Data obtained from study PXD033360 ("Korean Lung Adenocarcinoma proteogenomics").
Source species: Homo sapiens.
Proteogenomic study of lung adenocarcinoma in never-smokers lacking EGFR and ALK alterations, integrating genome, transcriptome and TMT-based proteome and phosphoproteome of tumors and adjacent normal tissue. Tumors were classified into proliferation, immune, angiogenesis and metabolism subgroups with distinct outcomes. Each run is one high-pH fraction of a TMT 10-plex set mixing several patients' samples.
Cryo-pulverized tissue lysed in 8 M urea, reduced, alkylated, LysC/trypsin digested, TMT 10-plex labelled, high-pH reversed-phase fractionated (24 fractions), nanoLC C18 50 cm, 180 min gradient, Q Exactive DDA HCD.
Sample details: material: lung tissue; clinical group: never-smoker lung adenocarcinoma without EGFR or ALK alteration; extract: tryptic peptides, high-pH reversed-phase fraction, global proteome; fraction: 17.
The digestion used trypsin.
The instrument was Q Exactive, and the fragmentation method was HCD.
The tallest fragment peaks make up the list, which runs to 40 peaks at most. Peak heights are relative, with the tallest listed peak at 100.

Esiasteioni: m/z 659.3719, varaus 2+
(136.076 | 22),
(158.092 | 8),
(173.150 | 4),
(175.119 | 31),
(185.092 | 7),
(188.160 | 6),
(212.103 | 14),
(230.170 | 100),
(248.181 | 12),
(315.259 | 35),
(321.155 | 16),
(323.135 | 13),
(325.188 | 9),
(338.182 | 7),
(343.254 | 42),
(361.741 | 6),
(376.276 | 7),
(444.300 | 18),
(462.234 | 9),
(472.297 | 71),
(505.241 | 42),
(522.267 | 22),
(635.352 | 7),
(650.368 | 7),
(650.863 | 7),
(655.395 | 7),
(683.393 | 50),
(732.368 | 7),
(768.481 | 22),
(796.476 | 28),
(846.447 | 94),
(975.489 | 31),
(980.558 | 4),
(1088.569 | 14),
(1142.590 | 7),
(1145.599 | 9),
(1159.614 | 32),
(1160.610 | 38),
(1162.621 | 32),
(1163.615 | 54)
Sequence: [TMT6plex]-IEPNLPSYR (prob. 0.99)
Mods: a TMT 6/10/11-plex tag on the N-terminus
Elemental formula: C57[13C]4H97N14[15N]O17
Calculated mass: 1316.7291 Da
Error: +0.1 ppm
Intensity explained: 74%
Neutral mass: 1316.729 Da
Stretches of unproven order: P3-N4, P6-S7
Peak identities: 136.076 (immonium Y) | 158.092 (y1-NH3) | 175.119 (y1) | 185.092 (int PS) | 212.103 (int PN) | 230.170 (intact tag) | 315.259 (a1) | 321.155 (y2-NH3) | 325.188 (int PNL) | 338.182 (y2) | 343.254 (b1) | 444.300 (a2) | 472.297 (b2) | 505.241 (y4-NH3) | 522.267 (y4) | 635.352 (y5) | 650.368 (parent-H2O^2+) | 650.863 (parent-NH3^2+) | 655.395 (a4) | 683.393 (b4) | 732.368 (y6-NH3) | 768.481 (a5) | 796.476 (b5) | 846.447 (y7) | 975.489 (y8) | 980.558 (b7)